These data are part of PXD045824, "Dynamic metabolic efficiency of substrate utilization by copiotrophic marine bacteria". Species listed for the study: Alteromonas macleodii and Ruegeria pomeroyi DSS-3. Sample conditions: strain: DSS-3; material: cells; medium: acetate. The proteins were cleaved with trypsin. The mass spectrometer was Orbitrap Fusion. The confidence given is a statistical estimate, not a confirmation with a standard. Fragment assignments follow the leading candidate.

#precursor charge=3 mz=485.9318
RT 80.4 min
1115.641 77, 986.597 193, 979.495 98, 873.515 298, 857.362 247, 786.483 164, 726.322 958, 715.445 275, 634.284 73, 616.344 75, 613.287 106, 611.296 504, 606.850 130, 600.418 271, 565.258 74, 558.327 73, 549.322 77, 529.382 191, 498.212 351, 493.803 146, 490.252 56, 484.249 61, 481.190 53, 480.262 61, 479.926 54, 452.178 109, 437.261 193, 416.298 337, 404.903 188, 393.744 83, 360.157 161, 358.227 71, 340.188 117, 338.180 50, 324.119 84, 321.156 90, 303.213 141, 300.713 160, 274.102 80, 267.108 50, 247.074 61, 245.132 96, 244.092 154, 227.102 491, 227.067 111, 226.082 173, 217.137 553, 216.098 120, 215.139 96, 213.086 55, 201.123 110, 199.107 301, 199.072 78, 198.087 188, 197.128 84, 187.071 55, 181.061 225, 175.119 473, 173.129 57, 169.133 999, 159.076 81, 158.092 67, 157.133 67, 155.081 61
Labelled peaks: y1-NH3 (158.09), y1 (175.12), a2 (216.10), b2-H2O (226.08), b2-NH3 (227.07), b2 (244.09), int(SAD) (274.10), y5²⁺ (300.71), y2 (303.21), b3-NH3 (324.12), int(PEL) (340.19), y6²⁺ (358.23), y7²⁺ (393.74), y11³⁺ (404.90), y3 (416.30), y8²⁺ (437.26), b4-H2O (452.18), precursor-H2O³⁺ (479.93), precursor-H2O³⁺+i (480.26), y9²⁺ (493.80), y4 (529.38), y10-H2O²⁺ (549.32), y10²⁺ (558.33), b5-H2O (565.26), y5 (600.42), y11²⁺ (606.85), int(PELSAD) (613.29), y6 (715.45), y7 (786.48), y8 (873.52), y9 (986.60), y10 (1115.64)
Sequence: QDPELSADALLKR
Reliability: 99%
PTMs: none
Matched intensity: 43%
Bonds covered: 11 of 12
Source protein: Efflux pump membrane transporter (SPO1397, Q5LTL7)
Protein positions: 634-646
Taxon: Ruegeria pomeroyi
Measured neutral mass: 1454.774 Da
Residues the ladder does not order: Q1-D2